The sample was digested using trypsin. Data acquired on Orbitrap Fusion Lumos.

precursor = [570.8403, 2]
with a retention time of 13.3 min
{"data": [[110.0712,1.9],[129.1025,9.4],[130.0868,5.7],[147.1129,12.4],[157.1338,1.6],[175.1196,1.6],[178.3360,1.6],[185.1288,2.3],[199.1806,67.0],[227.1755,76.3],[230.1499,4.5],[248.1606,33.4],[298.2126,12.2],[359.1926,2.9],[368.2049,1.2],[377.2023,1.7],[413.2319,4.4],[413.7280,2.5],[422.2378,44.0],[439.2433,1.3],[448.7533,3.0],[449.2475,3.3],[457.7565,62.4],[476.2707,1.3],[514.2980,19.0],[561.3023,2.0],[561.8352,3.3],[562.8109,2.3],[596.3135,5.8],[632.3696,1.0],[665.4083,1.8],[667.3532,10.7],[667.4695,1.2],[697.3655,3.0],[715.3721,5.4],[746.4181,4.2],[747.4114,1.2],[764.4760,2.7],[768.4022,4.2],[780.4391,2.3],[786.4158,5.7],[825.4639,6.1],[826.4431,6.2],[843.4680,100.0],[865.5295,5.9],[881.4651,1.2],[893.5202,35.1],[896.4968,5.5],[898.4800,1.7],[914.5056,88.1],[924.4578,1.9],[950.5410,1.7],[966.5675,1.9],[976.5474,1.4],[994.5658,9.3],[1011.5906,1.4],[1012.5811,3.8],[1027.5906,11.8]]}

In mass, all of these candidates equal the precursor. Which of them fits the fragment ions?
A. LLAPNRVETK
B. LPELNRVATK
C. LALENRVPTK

A = LLAPNRVETK. Matched b and y ions stand at 18 for A, 6 for B and 10 for C.

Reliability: 0.99
Matched peaks: 147.1129 (y1+), 248.1606 (y2+), 377.2023 (y3+), 476.2707 (y4+), 632.3696 (y5+), 746.4181 (y6+), 843.4680 (y7+), 422.2378 (y7++), 914.5056 (y8+), 457.7565 (y8++), 1027.5906 (y9+), 514.2980 (y9++), 227.1755 (b2+), 298.2126 (b3+), 665.4083 (b6+), 764.4760 (b7+), 893.5202 (b8+), 994.5658 (b9+), 129.1025 (y1-H2O+), 130.0868 (y1-NH3+), 230.1499 (y2-H2O+), 359.1926 (y3-H2O+), 825.4639 (y7-H2O+), 826.4431 (y7-NH3+), 413.2319 (y7-H2O++), 413.7280 (y7-NH3++), 896.4968 (y8-H2O+), 448.7533 (y8-H2O++), 449.2475 (y8-NH3++), 199.1806 (a2+), 865.5295 (a8+), 966.5675 (a9+), 561.8352 (parent-H2O++), 157.1338 (internal LA-CO), 185.1288 (internal LA), 368.2049 (internal PNR), 439.2433 (internal APNR), 596.3135 (internal PNRVE), 697.3655 (internal PNRVET)